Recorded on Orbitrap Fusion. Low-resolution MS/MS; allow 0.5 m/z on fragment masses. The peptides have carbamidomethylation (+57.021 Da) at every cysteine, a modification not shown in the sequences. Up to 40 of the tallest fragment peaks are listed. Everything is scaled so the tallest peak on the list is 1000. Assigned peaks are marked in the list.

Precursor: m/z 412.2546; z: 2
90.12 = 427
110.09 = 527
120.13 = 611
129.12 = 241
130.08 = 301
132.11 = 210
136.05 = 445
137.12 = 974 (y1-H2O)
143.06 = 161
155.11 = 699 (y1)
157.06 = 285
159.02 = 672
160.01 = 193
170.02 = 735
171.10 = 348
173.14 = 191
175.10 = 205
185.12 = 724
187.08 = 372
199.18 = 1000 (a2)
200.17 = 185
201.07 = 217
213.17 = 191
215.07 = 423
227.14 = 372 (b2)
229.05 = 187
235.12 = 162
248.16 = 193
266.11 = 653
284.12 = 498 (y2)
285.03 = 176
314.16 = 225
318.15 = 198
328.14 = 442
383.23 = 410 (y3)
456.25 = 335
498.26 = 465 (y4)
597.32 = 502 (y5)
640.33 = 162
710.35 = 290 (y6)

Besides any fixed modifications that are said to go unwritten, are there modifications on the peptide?
Yes. To report: a heavy SILAC label on K7.

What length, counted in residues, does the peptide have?
The peptide has 7 residues.

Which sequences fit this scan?
ILVDVEK(+8.01), very strong

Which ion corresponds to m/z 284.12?
The annotation at m/z 284.12 is y2, which stands for the last 2 residues (EK), charge 1+.

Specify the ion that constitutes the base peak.
The peak at m/z 199.18 is a2: the first 2 residues (IL), charge 1+, minus CO.